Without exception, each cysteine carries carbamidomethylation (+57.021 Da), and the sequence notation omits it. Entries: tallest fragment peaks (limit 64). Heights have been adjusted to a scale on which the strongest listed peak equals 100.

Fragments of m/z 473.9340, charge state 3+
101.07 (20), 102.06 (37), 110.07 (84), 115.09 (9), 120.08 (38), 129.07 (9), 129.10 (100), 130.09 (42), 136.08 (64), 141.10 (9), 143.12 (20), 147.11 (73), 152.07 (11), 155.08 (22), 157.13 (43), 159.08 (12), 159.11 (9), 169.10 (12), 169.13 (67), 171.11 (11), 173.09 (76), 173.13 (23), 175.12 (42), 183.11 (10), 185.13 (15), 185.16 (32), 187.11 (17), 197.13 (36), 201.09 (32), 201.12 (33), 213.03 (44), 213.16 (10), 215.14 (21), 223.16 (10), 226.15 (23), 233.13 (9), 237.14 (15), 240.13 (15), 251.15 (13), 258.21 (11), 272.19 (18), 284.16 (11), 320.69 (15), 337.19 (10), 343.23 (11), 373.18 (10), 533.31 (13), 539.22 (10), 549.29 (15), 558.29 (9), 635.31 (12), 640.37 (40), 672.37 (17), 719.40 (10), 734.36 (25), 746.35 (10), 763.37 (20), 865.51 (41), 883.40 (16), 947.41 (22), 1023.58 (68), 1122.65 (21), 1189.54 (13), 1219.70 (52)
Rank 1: AEPVSAPKPEAPVK (prob. 98%)
Calculated monoisotopic mass: 1418.7769 Da
Error: +2.3 ppm
Matched intensity: 37%
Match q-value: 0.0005
Protein match: Nascent polypeptide-associated complex subunit alpha isoform X1 (naca, A0AC58IIH6)
Position in protein: 420-433
Taxon: Danio rerio
Order taken from the database: A1-E2, S5-A6, P7-K8, P9-A11, P12-V13
Marked peaks: y1 147.11, y3 343.23, y6 640.37, y6 2+ 320.69, y8 865.51, y10 1023.58, y11 1122.65, y12 1219.70, b2 201.09, y1-H2O 129.10, y1-NH3 130.09, a2 173.09, internal PVS 284.16, Imm-E 102.06

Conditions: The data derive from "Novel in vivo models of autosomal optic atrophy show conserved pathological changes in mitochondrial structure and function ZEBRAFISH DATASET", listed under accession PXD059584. The sample material stems from Danio rerio. Conditions of this sample: material: larval heads. Protease: trypsin. The instrument used was Q Exactive. The peak lists were processed by MaxQuant, which moves fragments of known charge to their 1+ m/z.